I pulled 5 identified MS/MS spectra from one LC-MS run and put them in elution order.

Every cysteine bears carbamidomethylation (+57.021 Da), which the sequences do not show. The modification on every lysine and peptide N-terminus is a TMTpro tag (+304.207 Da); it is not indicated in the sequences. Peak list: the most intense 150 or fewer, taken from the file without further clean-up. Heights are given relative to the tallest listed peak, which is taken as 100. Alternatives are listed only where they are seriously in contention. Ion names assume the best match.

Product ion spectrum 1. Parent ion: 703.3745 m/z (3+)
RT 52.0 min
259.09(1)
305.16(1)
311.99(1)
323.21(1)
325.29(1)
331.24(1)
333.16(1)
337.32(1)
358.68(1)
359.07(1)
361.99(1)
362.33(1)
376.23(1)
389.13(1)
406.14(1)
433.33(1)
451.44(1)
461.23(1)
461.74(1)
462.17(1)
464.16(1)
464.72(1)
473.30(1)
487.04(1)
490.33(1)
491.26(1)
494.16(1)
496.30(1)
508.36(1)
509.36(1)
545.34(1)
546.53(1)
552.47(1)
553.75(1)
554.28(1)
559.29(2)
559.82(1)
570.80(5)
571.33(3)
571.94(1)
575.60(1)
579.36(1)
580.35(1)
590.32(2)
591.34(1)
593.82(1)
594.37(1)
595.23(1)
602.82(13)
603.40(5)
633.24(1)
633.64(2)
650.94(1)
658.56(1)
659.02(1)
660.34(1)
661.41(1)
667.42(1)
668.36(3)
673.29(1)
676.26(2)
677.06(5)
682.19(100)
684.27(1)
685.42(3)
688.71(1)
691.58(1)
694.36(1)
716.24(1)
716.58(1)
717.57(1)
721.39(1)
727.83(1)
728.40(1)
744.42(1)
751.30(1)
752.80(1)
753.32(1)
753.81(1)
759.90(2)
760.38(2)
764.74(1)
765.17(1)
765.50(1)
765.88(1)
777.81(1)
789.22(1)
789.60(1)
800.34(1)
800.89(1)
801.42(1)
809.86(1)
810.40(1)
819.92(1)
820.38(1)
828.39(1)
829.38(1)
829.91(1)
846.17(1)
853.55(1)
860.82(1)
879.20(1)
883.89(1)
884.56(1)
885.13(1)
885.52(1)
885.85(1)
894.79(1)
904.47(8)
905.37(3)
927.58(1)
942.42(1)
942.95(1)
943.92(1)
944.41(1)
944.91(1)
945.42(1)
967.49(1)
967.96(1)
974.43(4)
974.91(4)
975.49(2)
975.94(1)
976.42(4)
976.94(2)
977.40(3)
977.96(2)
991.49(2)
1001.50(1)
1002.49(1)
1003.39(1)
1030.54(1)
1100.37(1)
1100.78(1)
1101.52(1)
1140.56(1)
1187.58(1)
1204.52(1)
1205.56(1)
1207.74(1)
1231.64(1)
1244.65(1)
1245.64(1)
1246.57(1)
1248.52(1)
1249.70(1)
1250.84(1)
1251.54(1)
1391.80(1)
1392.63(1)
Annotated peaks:
- y_11++, 602.82
- b_6, 904.47
- y_5, 603.40
- y_9-NH3, 974.43
- b_6 M+1, 905.37
- b_3, 590.32
- b_8++, 559.29
- b_3 M+1, 591.34
Top candidate: GVEAQDGRPGSM[+15.9949]LTLTR
Confidence: probable
Monoisotopic mass: 2107.1016 Da | Explained intensity: 16% | Bonds covered: 4 of 16 | Protein: Alpha-glucosidase/glycosyl hydrolase (KY5_0699, A0A291Q2K4) | Species: Streptomyces formicae

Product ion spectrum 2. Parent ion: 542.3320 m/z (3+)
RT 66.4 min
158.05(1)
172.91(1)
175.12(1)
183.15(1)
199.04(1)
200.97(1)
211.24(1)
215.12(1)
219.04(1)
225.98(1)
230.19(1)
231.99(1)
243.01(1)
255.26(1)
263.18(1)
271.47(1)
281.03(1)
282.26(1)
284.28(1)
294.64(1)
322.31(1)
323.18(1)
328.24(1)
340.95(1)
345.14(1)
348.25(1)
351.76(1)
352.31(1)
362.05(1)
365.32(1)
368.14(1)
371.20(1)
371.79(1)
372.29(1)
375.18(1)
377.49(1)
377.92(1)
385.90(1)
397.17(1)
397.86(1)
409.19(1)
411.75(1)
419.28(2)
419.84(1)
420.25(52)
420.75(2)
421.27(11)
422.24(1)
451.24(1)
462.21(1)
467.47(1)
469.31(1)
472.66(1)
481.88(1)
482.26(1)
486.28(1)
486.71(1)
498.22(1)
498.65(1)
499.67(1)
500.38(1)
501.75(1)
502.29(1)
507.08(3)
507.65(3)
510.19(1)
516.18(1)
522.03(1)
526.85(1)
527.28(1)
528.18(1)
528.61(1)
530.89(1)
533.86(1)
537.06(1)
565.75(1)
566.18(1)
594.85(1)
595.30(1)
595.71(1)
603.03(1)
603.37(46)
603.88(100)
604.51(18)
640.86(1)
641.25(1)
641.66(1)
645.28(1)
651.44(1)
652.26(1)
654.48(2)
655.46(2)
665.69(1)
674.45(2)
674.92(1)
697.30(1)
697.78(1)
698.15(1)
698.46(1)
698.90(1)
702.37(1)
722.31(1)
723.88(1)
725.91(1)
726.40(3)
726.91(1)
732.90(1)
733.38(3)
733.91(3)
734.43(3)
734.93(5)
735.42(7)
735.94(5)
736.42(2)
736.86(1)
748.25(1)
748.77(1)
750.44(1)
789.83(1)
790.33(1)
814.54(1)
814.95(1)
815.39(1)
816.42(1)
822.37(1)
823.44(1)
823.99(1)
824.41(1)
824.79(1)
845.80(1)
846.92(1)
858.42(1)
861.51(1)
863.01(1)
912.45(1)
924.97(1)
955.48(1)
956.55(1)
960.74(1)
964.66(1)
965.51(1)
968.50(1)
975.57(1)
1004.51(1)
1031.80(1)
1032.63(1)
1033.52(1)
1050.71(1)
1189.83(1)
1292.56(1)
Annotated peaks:
- b_1, 420.25
- y_11++, 603.37
- b_11++, 726.40
Top candidate: DPQGIRPLVLGR
Confidence: probable
Monoisotopic mass: 1623.9745 Da | Explained intensity: 31% | Bonds covered: 2 of 11 | Protein: Amidophosphoribosyltransferase (purF, A0A291QBS5) | Species: Streptomyces formicae

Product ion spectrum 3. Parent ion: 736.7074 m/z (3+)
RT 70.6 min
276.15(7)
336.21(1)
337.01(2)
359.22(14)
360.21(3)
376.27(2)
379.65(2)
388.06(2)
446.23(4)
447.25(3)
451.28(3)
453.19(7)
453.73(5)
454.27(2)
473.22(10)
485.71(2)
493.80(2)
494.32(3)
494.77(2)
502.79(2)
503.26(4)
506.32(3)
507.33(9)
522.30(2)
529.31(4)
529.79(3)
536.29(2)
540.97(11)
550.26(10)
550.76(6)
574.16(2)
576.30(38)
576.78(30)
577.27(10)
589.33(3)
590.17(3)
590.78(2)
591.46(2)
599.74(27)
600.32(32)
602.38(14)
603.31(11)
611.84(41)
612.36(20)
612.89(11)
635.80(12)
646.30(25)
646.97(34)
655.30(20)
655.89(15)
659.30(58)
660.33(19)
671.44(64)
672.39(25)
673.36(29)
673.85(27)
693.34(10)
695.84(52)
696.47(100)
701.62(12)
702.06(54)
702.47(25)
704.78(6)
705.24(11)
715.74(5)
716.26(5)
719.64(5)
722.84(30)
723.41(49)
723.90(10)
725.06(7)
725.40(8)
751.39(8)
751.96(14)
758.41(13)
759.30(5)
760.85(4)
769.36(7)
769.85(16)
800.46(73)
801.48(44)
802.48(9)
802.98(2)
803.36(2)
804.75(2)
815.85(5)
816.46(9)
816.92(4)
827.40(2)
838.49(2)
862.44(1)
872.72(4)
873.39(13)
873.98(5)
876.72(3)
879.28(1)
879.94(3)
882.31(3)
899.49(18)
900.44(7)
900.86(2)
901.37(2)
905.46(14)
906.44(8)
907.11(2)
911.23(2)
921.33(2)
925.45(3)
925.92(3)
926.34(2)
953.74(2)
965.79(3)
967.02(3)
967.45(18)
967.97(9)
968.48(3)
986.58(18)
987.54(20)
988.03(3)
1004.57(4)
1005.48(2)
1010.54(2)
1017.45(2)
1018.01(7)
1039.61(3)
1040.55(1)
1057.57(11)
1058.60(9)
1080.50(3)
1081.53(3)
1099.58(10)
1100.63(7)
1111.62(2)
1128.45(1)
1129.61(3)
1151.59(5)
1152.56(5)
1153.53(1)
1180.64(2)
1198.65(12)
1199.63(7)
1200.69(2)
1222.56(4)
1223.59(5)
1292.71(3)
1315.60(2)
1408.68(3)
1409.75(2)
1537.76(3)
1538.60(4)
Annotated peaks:
- y_7, 800.46
- y_6, 671.44
- b_11-H2O++, 695.84
- y_7 M+1, 801.48
- b_9++, 611.84
- b_8++, 576.30
- b_10-H2O++, 646.30
- y_6 M+1, 672.39
- b_10++, 655.30
- y_9, 986.58
- y_8, 899.49
- b_16++, 967.45
- b_12++, 769.85
- y_15++, 758.41
- b_11++, 705.24
- b_7++, 540.97
- y_10, 1057.57
- b_3, 693.34
- b_2, 507.33
- y_8 M+1, 900.44
- y_2, 276.15
- b_8, 1151.59
- y_4, 446.23
- b_9, 1222.56
- y_10++, 529.31
- b_7, 1080.50
- b_11, 1408.68
- b_12, 1537.76
- y_9++, 493.80
- b_1, 376.27
- b_11 M+1, 1409.75
Top candidate: AMWGSDQAASVEPQGLTR
Confidence: probable
Monoisotopic mass: 2207.0966 Da | Explained intensity: 35% | Bonds covered: 11 of 17 | Protein: N-acetylneuraminate synthase (KY5_4998, A0A291QES1) | Species: Streptomyces formicae

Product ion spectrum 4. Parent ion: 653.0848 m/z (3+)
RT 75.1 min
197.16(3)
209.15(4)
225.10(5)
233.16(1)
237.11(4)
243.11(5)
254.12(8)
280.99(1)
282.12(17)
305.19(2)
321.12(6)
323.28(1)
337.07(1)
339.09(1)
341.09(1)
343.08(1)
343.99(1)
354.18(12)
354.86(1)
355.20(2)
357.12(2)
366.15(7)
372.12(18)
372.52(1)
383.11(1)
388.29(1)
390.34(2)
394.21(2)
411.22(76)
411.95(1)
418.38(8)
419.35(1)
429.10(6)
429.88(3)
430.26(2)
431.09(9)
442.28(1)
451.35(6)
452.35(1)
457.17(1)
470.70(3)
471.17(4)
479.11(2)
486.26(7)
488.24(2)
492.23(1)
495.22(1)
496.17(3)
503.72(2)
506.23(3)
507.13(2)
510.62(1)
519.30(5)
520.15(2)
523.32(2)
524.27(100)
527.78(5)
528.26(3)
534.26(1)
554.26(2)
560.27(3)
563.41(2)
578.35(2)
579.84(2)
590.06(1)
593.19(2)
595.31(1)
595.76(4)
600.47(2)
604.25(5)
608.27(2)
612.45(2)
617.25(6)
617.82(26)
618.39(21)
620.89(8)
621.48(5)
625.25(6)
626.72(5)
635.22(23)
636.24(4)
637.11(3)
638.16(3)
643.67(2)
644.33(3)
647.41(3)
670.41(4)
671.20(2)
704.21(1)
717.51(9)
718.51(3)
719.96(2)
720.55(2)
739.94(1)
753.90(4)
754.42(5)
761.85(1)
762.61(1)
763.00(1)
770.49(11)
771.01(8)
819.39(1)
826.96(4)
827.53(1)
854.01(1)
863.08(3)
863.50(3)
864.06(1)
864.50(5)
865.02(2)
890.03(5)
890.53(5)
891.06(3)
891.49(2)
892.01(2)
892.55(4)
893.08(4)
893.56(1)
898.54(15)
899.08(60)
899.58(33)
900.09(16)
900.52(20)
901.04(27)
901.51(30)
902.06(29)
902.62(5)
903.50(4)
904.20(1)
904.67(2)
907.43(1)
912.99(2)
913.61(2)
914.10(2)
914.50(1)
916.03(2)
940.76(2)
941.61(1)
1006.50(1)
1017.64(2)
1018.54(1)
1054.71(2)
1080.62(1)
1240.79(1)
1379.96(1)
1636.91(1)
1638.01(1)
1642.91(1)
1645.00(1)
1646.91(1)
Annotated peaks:
- b_3, 618.39
- y_8++, 770.49
- b_4, 717.51
- y_5++, 620.89
- b_1, 418.38
- y_1, 451.35
- b_2, 519.30
- y_4++, 527.78
- y_6++, 670.41
- b_4 M+1, 718.51
- b_6, 1017.64
- b_3-H2O, 600.47
- y_3, 940.76
- b_2 M+1, 520.15
- y_1 M+1, 452.35
- b_1 M+1, 419.35
- b_6 M+1, 1018.54
- y_3 M+1, 941.61
Top candidate: ITVVWNGKK
Confidence: probable
Monoisotopic mass: 1956.2342 Da | Explained intensity: 10% | Bonds covered: 7 of 8 | Protein: Putative large multi-functional protein (KY5_0679, A0A291Q2I4) | Species: Streptomyces formicae

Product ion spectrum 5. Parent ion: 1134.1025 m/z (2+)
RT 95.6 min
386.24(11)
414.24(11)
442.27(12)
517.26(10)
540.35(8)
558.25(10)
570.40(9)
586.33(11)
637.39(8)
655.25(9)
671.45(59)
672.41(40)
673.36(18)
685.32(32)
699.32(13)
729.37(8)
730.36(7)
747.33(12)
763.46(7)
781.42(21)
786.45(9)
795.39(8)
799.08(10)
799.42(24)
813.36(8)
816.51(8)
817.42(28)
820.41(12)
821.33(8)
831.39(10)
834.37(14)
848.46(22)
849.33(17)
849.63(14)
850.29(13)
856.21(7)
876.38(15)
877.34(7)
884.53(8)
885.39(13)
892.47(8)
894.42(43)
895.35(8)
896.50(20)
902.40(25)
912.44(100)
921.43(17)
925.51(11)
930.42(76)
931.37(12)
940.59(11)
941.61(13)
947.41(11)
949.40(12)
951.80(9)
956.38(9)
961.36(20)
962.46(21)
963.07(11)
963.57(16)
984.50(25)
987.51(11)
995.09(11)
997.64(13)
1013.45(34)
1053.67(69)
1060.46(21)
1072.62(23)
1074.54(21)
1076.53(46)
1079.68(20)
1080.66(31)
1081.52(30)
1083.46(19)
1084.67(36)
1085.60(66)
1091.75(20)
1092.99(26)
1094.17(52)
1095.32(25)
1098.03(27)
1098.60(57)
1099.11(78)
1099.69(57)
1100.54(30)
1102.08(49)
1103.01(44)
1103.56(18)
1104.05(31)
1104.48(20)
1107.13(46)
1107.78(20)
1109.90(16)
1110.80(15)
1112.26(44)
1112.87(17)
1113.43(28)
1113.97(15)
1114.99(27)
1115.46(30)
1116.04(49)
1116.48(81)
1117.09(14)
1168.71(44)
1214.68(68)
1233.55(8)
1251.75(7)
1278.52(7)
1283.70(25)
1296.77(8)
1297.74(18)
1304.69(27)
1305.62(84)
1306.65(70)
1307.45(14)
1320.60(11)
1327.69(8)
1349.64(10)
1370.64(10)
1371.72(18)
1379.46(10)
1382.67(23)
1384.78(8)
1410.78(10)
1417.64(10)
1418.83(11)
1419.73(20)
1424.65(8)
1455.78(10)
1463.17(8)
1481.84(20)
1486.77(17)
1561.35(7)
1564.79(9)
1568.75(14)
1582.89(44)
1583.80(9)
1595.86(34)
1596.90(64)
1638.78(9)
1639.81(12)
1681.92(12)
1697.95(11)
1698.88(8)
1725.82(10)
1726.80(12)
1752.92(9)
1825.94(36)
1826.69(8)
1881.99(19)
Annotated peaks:
- y_11, 1053.67
- b_9, 1214.68
- y_16, 1582.89
- y_12, 1168.71
- y_19, 1825.94
- b_4, 685.32
- y_13, 1283.70
- b_7, 984.50
- y_14, 1382.67
- y_15, 1481.84
- b_16, 1881.99
- b_6 or y_18++, 885.39
- y_7, 699.32
- b_14, 1681.92
- b_1, 442.27
- y_6, 586.33
- y_17, 1697.95
- y_10, 940.59
- y_4, 386.24
- b_12, 1455.78
- b_15, 1752.92
- y_16 M+1, 1583.80
- b_5, 786.45
- b_3, 570.40
- b_11, 1384.78
- y_17 M+1, 1698.88
- b_10, 1327.69
Top candidate: HGADTVVDDLGALLAEGGRP
Confidence: confident
Monoisotopic mass: 2266.1878 Da | Explained intensity: 17% | Bonds covered: 15 of 19 | Protein: Beta-phosphoglucomutase (KY5_7209, A0A291QL20) | Species: Streptomyces formicae

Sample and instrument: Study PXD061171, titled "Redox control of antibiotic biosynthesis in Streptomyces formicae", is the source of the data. organism=Streptomyces formicae. Conditions of this sample: material: whole-cell biomass; medium: SFM agar; time: 5 days growth. The proteins were cleaved with trypsin. Instrument: Orbitrap Eclipse (fragmentation by CID). Expect fragment mass errors of up to 0.5 m/z.